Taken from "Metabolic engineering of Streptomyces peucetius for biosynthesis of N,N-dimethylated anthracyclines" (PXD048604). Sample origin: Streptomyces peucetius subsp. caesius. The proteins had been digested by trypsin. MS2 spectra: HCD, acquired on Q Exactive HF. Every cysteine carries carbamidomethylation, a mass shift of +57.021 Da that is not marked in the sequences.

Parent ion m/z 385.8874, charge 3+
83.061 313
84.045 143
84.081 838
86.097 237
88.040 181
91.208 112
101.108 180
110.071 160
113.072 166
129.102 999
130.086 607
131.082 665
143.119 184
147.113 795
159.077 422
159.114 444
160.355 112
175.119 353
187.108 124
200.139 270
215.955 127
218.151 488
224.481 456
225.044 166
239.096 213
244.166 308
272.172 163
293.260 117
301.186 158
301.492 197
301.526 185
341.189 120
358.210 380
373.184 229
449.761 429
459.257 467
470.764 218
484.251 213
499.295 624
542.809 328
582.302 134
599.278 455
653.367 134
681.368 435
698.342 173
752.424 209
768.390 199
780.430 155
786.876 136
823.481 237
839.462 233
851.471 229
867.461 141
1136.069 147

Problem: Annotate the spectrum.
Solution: 84.045 imm. E-H2O | 84.081 imm. K-NH3 | 101.108 imm. K | 129.102 y1-H2O | 130.086 y1-NH3 | 131.082 a2 | 147.113 y1 | 159.077 b2 | 159.114 y3++ | 200.139 y2-H2O | 218.151 y2 | 449.761 y8++ | 499.295 y9++ | 542.809 y10++ | 653.367 y6-H2O

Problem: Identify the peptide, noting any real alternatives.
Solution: ASVARPEQVAK
Estimated confidence: firm, 99%
Apparently also in the isolation window: DTRPEVTGGPK (3+), giving 244.166 y2 | 301.186 y3 | 358.210 y4 | 373.184 b3 | 459.257 y5 | 599.278 b5